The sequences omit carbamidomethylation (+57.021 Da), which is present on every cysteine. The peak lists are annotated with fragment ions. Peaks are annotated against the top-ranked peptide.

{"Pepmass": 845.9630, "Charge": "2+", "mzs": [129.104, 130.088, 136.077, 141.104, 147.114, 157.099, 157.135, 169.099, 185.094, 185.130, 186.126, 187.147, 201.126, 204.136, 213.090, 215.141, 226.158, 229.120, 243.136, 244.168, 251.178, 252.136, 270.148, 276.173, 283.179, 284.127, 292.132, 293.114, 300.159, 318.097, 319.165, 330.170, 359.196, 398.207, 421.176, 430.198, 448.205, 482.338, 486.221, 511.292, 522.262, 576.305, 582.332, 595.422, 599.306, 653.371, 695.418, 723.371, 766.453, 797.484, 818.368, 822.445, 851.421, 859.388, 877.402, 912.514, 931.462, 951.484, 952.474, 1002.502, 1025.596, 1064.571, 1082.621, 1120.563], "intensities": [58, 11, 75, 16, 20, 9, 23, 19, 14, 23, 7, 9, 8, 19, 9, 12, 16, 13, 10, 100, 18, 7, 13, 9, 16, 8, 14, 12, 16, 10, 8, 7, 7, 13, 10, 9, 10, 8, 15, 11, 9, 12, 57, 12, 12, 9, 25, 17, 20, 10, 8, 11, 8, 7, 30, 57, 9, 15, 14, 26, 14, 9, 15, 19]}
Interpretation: unknown

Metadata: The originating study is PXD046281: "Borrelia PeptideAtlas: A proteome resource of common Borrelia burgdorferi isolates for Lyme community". Taxon: Borreliella burgdorferi. The sample: strain: B31; time: stationary phase; method: Q Exactive.